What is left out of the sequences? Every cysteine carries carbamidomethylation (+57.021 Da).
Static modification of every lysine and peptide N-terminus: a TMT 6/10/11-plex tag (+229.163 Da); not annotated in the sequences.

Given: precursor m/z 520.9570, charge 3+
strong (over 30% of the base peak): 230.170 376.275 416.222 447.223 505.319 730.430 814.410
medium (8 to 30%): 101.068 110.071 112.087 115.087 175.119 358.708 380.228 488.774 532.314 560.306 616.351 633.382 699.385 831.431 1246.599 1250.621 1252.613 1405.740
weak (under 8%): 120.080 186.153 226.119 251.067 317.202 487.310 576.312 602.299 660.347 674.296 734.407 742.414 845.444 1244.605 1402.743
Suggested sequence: GCLRDPQEK [99%]
Elemental formula: C60[13C]8H115N17[15N]2O20S; Explained intensity: 65%; Cleavages seen: 7 of 8; From protein: Mitogen-activated protein kinase kinase kinase 2 (MAP3K2, Q9Y2U5); Residues: 423-431; Order taken from the database: G1-C2
Fragment matches: 230.170 = tag ion, 730.430 = y4, 814.410 = b5-NH3, 376.275 = y1, 505.319 = y2, 447.223 = b2, 416.222 = b5++, 560.306 = b3, 112.087 = Imm-R-NH3, 616.351 = y3-NH3, 633.382 = y3, 699.385 = b4-NH3, 358.708 = b4++, 532.314 = a3, 831.431 = b5, 487.310 = y2-H2O, 226.119 = internal PQ

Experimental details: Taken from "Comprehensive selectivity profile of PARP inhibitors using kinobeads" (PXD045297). The sample under study is from Homo sapiens. Sample conditions: material: lysate mix of HEK293, K-562, HepG2 cells and placenta; method: kinobeads pull-down, TMT labelled. The proteins had been digested by trypsin.